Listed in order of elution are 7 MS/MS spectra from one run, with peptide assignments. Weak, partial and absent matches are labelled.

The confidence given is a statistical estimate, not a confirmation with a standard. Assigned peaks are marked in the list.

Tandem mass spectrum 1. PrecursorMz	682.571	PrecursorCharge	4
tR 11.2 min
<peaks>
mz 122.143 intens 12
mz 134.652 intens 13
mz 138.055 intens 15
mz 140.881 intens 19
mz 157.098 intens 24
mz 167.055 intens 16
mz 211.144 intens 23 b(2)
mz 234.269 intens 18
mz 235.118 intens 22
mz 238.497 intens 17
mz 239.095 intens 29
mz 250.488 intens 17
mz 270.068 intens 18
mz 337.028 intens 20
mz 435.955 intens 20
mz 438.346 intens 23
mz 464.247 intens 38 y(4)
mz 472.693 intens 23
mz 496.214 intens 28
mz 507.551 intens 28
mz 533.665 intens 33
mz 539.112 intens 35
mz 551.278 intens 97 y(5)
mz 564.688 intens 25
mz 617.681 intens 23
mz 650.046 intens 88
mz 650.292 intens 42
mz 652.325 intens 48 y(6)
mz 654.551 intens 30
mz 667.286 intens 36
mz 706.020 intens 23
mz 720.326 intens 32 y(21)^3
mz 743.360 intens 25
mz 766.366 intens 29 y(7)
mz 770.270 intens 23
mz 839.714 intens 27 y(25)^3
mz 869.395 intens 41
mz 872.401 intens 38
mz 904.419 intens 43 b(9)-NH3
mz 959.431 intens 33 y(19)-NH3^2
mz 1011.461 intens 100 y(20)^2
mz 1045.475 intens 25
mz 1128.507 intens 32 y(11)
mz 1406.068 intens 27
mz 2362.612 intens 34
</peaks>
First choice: LPSSSPHSQAPSGH(+57.02)TASSSTNTSSTTR 30%

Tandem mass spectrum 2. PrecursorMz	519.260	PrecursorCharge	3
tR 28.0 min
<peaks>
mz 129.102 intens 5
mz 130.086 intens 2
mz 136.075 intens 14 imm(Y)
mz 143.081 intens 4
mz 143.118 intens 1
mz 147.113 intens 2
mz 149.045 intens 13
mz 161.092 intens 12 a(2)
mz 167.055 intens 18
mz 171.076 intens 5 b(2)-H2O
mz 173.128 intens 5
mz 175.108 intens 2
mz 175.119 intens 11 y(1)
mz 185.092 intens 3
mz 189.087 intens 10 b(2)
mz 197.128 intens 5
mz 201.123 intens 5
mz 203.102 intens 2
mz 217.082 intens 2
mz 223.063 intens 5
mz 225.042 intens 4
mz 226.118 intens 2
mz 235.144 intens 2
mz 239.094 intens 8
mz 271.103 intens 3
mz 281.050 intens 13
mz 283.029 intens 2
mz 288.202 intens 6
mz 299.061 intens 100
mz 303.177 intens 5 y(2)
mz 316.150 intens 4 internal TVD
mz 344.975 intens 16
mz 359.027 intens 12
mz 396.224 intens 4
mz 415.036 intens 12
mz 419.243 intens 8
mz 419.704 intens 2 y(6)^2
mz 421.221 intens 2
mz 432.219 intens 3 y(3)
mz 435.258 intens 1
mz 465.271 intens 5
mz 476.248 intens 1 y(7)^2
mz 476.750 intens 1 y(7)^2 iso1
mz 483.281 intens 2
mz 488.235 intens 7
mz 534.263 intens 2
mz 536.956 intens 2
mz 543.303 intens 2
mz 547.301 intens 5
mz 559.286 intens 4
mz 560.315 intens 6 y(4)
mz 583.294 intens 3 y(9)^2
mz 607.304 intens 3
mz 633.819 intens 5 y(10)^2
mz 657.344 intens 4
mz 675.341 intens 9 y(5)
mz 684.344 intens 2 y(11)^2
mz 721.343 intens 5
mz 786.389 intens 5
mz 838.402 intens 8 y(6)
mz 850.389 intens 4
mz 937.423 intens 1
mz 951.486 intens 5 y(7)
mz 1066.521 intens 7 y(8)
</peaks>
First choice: TSTTVDLYDKEQR 99%

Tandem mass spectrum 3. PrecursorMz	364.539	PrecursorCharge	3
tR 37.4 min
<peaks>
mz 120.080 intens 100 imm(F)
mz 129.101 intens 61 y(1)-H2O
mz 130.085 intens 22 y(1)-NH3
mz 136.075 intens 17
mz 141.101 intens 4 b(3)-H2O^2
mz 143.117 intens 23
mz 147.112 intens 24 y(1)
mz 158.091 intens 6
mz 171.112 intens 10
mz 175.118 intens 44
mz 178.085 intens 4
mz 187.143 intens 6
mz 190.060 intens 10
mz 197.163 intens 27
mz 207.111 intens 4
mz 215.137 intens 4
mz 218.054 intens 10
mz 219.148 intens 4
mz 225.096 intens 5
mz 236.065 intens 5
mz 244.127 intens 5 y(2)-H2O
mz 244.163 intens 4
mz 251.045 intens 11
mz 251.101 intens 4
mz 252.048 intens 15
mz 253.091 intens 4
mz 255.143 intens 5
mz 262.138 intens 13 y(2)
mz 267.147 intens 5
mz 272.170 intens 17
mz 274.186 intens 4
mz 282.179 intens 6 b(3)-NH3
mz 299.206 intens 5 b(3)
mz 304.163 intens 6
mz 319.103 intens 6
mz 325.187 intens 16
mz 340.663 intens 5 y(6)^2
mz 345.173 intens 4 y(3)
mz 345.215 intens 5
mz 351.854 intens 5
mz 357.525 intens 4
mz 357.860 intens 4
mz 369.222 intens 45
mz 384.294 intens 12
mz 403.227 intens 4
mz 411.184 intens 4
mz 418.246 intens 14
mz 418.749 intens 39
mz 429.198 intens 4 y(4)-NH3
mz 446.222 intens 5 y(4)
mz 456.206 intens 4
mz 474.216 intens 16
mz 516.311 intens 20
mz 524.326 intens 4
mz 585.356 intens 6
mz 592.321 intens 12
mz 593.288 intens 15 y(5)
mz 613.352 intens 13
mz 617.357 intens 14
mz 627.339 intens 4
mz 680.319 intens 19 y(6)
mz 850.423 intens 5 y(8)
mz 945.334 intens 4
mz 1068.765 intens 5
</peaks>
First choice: KIGLSFTT(-18.01)DK 45%; or KIGLSFT(-18.01)TDK 30%; or KIGLSFTTD(-18.01)K 10%
The doubt is over which residue is modified.

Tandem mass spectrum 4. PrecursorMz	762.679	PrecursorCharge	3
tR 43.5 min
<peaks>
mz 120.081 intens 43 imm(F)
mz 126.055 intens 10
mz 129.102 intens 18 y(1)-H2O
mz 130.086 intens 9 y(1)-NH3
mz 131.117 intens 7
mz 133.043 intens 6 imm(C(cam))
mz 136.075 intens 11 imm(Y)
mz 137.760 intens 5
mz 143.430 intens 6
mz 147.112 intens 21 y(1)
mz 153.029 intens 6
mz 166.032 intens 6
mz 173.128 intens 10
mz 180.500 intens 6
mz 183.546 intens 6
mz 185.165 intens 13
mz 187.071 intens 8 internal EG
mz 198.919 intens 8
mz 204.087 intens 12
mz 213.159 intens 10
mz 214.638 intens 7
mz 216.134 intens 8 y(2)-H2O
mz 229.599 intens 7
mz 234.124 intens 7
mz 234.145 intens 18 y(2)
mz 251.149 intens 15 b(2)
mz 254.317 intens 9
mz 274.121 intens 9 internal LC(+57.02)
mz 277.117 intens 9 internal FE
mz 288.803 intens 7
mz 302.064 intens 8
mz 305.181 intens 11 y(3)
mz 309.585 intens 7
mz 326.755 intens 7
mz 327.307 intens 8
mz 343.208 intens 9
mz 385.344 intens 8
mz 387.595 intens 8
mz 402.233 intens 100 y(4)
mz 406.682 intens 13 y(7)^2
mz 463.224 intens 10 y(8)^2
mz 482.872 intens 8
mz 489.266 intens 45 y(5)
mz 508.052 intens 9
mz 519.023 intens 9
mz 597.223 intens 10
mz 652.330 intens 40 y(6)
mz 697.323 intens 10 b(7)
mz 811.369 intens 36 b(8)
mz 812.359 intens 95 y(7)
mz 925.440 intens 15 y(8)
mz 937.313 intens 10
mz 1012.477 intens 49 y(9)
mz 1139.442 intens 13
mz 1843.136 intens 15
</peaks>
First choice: LHNSASSNFEGESLC(+57.02)YSPASK selected as M+1 99%

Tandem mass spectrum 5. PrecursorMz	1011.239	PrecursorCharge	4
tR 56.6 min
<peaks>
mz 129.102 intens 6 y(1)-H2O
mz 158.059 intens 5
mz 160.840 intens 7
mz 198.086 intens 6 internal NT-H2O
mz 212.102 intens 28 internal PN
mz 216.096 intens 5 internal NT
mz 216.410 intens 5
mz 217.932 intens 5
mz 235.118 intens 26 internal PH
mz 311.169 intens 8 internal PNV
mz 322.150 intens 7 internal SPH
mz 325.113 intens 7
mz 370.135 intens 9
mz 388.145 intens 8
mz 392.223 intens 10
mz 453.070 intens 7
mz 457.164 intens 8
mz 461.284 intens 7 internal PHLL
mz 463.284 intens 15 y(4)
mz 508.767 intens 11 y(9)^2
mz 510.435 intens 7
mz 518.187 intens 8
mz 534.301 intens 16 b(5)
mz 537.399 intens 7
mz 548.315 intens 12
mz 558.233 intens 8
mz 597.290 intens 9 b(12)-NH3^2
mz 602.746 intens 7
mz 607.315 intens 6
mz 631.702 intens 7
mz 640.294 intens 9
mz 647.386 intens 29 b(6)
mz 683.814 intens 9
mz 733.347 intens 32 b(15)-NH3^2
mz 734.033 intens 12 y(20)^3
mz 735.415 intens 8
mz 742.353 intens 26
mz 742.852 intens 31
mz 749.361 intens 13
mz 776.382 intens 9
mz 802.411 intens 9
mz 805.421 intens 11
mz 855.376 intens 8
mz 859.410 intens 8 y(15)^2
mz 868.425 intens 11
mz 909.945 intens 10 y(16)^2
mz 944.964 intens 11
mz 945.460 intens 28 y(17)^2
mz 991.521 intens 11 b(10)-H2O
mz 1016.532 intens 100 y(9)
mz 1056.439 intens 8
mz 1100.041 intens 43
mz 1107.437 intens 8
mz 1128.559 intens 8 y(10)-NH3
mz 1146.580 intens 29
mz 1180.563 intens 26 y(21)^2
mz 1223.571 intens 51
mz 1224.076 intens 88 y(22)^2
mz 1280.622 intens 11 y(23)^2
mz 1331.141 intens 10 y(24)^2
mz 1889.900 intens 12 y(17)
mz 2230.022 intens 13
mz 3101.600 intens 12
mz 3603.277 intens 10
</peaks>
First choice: VSPHLLSSTSSNGNTISC(+57.02)PNVATN(+0.98)SQELEPNNDISTKK 35%; or VSPHLLSSTSSNGNTISC(+57.02)PNVATNSQ(+0.98)ELEPNNDISTKK 15%
The doubt is over which residue is modified.

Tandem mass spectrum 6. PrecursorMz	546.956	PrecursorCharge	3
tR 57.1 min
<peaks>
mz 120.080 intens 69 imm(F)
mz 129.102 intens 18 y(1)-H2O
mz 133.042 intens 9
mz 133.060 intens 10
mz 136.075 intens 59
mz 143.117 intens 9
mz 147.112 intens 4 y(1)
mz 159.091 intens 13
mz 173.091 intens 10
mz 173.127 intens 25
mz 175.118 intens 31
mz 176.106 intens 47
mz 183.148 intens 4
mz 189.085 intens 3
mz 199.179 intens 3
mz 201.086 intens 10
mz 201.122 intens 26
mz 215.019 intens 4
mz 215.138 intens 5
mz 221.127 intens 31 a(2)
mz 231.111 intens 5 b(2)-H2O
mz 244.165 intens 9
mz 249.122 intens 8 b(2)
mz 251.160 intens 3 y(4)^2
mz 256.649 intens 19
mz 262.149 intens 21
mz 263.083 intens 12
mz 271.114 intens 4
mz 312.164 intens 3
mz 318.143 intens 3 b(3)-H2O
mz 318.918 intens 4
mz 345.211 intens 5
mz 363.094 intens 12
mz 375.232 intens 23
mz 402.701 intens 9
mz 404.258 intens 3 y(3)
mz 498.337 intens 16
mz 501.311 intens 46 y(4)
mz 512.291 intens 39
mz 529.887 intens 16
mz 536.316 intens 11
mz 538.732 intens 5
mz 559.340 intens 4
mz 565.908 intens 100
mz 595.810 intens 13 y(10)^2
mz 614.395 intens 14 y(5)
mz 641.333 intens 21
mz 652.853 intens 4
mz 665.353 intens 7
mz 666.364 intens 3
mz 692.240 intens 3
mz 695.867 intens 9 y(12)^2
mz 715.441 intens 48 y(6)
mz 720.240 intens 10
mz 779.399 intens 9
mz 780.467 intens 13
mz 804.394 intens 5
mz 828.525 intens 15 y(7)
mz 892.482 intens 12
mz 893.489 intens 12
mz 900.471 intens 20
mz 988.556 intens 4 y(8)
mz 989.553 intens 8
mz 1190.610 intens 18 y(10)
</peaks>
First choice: FTSLSDC(+57.02)ITLPT(+27.99)KK 75%; or FTSLSDC(+57.02)ITLPTK(+27.99)K 15%
The doubt is over which residue is modified.

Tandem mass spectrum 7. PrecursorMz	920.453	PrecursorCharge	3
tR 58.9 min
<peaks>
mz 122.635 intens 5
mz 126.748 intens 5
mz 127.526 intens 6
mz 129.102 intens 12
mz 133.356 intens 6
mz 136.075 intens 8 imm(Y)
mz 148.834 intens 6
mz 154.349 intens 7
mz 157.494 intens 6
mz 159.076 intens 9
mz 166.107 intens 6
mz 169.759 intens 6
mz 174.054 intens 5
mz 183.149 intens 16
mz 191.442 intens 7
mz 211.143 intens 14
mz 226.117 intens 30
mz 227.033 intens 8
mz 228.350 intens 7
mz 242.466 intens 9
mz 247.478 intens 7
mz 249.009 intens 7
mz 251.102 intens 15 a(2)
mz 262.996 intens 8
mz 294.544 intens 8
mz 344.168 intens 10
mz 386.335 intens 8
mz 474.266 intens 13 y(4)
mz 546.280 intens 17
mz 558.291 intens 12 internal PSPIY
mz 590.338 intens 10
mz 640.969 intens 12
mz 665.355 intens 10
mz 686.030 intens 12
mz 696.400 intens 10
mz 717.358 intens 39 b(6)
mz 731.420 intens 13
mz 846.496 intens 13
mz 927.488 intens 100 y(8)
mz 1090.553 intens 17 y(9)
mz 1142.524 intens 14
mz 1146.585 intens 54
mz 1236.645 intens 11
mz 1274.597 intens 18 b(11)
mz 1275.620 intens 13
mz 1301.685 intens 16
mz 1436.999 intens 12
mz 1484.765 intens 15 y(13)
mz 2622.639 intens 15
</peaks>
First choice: DYNKPVPQNM(+15.99)APSPIYPINEPTTR selected as M+1 50%; or DYN(+0.98)KPVPQNM(+15.99)APSPIYPINEPTTR 5%
A deamidated peptide is hard to tell from a heavier isotope of the unmodified one.

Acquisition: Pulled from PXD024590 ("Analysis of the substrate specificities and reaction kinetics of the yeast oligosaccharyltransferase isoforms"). Species sampled: Saccharomyces cerevisiae. Immunopurified OST complexes (Ost4-1D4 tag) digested by FASP with trypsin; for site occupancy, peptides deglycosylated with EndoH; C18 ZipTip desalting; nanoLC C18 on Q Exactive, HCD data-dependent MS/MS (400–2000 m/z for occupancy, 800–2000 m/z for glycoprofiling). The sample: strain: BY4742 derivative; material: purified oligosaccharyltransferase complex; genotype: OST3 complex only (ost6 deletion, OST3 overexpression, OST4-1D4 tag); extract: tryptic peptides, EndoH deglycosylated. Cleaved with trypsin. Fragmentation was carried out by HCD, with Q Exactive as the instrument.